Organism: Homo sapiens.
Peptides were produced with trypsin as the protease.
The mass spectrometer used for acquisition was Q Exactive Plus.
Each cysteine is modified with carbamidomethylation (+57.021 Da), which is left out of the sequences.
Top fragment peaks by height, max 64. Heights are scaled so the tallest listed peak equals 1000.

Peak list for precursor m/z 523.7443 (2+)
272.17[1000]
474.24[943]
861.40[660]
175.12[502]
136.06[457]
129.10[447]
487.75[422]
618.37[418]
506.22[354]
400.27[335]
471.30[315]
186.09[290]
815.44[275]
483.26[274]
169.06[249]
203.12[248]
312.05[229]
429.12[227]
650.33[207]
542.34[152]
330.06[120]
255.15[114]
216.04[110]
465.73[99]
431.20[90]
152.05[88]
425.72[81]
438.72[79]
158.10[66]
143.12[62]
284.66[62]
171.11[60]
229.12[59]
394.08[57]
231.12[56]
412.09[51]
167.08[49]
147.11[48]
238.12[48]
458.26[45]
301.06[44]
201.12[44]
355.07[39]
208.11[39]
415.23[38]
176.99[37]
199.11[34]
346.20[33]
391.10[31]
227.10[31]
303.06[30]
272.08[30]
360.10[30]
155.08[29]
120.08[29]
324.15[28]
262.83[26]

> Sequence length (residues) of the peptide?
8 residues in total.

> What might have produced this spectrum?
GQY(ph)FAKPR
Certainty: high
Other candidates: nothing close

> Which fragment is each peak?
120.08 is imm F; 169.06 is b(2)-NH3; 175.12 is y(1); 186.09 is b(2); 216.04 is imm Y(ph); 255.15 is y(2)-NH3; 272.17 is y(2); 391.10 is int Y(ph)F; 400.27 is y(3); 412.09 is b(3)-NH3; 429.12 is b(3); 431.20 is y(6)^2; 471.30 is y(4); 618.37 is y(5); 861.40 is y(6)